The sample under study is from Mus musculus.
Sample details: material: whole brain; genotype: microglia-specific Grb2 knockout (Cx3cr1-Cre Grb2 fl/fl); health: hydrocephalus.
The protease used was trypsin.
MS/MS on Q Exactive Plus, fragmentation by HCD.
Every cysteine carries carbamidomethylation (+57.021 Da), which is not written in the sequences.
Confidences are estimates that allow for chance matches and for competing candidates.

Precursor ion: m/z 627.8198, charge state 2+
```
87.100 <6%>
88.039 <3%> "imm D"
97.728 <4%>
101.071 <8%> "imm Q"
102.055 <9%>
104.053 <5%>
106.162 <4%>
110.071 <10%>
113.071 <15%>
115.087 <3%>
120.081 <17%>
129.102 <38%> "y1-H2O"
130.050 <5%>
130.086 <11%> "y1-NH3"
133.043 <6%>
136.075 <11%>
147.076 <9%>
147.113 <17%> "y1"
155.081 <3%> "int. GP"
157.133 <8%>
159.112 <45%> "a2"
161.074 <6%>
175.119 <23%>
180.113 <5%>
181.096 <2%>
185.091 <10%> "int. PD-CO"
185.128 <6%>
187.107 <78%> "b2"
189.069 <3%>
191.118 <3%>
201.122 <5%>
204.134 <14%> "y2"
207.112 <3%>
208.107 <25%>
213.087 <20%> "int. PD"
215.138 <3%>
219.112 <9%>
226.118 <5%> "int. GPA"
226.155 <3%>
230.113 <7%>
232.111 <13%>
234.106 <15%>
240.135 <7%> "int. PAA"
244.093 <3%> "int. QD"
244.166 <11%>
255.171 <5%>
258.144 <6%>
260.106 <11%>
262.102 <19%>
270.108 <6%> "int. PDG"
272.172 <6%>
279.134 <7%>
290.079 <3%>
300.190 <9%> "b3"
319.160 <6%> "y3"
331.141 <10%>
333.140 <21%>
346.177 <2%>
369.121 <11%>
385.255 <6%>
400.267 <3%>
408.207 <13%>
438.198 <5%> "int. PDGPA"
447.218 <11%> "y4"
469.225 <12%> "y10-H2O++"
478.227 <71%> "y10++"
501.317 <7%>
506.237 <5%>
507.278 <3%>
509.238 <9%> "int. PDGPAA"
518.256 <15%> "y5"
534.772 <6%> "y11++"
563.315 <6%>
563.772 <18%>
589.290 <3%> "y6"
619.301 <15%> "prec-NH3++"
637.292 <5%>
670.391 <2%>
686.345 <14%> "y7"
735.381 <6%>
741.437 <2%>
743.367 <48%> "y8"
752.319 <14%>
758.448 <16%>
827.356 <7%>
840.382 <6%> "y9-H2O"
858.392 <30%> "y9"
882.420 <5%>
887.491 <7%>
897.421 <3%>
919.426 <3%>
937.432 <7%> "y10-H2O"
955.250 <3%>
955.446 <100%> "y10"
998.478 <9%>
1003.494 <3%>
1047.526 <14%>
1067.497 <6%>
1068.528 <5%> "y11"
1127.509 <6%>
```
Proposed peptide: SVIPDGPAAQDGK
Confidence: high
Mods: none; Molecular formula: C53H87N15O20; Theoretical neutral mass: 1253.6252 Da; Precursor mass error: -0.1 ppm; Matched intensity: 55%; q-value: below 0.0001; Residues whose order the peaks leave open: S1-V2
Probable second peptide in the scan: GMGGAM(+15.99)DLVSSSK/2 at m/z 628.29, with 189.069 = b2, 408.207 = y4, 507.278 = y5, 882.420 = y8, 1067.497 = y11